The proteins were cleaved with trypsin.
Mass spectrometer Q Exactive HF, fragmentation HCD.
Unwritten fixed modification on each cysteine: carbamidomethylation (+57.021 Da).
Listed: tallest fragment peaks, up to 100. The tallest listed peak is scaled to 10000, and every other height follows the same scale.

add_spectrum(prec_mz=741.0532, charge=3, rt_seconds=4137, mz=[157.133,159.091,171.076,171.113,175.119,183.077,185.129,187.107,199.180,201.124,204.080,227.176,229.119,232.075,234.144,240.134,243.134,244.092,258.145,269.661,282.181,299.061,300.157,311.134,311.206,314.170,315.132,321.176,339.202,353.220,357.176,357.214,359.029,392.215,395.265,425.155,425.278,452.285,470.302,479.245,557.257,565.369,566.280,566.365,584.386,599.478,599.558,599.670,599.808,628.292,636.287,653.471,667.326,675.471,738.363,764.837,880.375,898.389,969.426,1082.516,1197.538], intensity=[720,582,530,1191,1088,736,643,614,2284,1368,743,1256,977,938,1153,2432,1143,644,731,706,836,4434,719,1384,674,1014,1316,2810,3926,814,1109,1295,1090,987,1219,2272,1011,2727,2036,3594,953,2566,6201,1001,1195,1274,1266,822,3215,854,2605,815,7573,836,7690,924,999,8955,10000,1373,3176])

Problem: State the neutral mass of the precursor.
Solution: Taking the proton mass 1.00728 off the m/z and then multiplying by 3 gives 2220.138 Da.

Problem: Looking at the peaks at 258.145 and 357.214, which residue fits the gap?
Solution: Taking the difference yields 99.069, in agreement with valine (V), residue mass 99.068.

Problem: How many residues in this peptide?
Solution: Residues: 22.

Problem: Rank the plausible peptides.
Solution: GLSVLLLEAQDLACATSSASSK (confidence 0.99)

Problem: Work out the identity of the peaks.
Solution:
234.144 y2
321.176 y3
392.215 y4
479.245 y5
566.280 y6
667.326 y7
738.363 y8
898.389 y9
969.426 y10
1082.516 y11
1197.538 y12
171.113 b2
258.145 b3
357.214 b4
470.302 b5
880.375 y9-H2O
240.134 b3-H2O
339.202 b4-H2O
452.285 b5-H2O
565.369 b6-H2O
157.133 LA-CO internal
185.129 LA internal
187.107 SV internal
199.180 LL-CO internal
201.124 LS internal
204.080 AC-CO internal
227.176 LL internal
229.119 DL internal
232.075 AC internal
243.134 LE internal
244.092 QD internal
300.157 DLA internal
314.170 LEA internal
315.132 AQD internal
357.176 QDL internal

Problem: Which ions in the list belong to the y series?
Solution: y2, y3, y4, y5, y6, y7, y8, y9, y10, y11 and y12.

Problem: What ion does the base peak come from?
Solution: Peak m/z 969.426 -> y10: the last 10 residues (ACATSSASSK), charge 1+.

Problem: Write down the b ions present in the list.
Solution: b2, b3, b4 and b5.